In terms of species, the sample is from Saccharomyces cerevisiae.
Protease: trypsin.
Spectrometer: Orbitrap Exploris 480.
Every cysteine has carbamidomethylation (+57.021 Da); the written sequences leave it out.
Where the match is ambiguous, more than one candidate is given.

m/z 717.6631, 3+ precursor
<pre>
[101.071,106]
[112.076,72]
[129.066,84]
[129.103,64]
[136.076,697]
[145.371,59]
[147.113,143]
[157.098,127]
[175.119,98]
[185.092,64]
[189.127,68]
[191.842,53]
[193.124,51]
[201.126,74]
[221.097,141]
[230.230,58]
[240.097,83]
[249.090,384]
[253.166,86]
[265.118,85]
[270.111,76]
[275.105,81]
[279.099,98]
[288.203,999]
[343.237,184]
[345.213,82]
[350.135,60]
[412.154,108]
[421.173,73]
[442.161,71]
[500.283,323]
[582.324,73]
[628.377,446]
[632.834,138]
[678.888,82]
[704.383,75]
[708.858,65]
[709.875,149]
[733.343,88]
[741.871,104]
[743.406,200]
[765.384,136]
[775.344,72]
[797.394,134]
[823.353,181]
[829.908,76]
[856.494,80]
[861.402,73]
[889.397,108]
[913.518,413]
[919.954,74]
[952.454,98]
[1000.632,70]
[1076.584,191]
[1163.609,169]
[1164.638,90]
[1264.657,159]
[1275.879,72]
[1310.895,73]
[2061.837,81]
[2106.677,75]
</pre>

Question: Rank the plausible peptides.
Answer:
  M[Oxidation]TYEQAM[Oxidation]TSYGIDKPDLR [99%]

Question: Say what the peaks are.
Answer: [(101.071, "immonium Q"), (136.076, "immonium Y"), (175.119, "y1"), (185.092, "b2-CH4SO"), (221.097, "a2"), (249.090, "b2"), (265.118, "int(TY)"), (288.203, "y2"), (412.154, "b3"), (421.173, "int(YEQ)"), (500.283, "y4"), (628.377, "y5"), (632.834, "y11^2"), (733.343, "y13-NH3^2"), (741.871, "y13^2"), (743.406, "y6"), (797.394, "y14-NH3^2"), (856.494, "y7"), (861.402, "y15-H2O^2"), (913.518, "y8"), (1076.584, "y9"), (1163.609, "y10"), (1264.657, "y11")]

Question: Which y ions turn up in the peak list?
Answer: y1, y2, y4, y5, y6, y7, y8, y9, y10, y11 and y13.